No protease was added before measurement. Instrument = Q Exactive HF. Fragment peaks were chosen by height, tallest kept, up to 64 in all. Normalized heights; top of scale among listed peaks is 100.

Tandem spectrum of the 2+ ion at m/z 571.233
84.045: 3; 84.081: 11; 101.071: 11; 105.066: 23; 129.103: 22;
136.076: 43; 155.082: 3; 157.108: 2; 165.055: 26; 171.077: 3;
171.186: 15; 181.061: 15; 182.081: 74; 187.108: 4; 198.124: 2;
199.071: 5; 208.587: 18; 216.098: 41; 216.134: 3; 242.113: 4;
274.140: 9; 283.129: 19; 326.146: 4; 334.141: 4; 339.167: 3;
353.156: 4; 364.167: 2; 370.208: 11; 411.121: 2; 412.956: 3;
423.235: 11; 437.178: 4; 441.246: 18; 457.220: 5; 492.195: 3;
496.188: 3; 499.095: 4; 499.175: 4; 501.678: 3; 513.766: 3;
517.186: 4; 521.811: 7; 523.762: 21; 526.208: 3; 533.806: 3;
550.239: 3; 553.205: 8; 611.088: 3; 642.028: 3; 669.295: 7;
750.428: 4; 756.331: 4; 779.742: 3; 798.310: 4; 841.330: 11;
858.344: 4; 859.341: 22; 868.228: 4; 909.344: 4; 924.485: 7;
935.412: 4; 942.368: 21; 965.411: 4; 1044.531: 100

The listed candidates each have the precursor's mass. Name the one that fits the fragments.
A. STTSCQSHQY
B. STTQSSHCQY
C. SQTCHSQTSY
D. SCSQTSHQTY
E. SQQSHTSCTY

Candidate E: SQQSHTSCTY. For the b and y ions, the match counts are 1 for A, 1 for B, 3 for C, 3 for D and 7 for E.

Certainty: high
Fragment assignments: 84.045 is immonium Q-NH3 | 101.071 is immonium Q | 136.076 is immonium Y | 182.081 is y1 | 199.071 is b2-NH3 | 216.098 is b2 | 283.129 is y2 | 326.146 is b3-H2O | 353.156 is int. QSH | 550.239 is b5-H2O | 669.295 is b6 | 756.331 is b7 | 798.310 is y7 | 841.330 is b8-H2O | 859.341 is b8 | 909.344 is y8-NH3 | 942.368 is b9-H2O